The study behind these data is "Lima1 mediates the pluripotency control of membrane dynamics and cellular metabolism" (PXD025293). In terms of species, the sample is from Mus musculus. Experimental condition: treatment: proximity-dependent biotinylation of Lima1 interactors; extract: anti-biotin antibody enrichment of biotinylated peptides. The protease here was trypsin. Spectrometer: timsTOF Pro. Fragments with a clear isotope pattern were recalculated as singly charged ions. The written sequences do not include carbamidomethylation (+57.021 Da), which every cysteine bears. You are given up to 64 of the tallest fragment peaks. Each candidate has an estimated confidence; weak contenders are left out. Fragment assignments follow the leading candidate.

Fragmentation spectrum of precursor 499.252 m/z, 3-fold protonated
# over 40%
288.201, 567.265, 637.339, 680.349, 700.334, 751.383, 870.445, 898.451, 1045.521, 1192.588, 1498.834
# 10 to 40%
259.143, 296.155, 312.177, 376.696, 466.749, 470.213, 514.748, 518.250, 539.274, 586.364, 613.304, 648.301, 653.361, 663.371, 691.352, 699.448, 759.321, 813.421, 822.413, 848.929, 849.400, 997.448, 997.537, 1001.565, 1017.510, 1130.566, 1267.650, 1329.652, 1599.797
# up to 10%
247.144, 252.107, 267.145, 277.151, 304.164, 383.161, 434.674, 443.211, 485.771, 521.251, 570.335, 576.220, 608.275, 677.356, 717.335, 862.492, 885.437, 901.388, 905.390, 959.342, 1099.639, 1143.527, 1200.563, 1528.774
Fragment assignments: 288.201 y2, 637.339 y5, 751.383 y6, 898.451 y7, 1045.521 y8, 1192.588 y9, 304.164 b3, 514.748 y8-NH3^2
Candidate sequences: {"FGVFFFNHPDLR": "99%"}
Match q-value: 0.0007
Taxon: Mus musculus
Precursor neutral mass: 1494.734 Da
Cleavage: one end was not made by the enzyme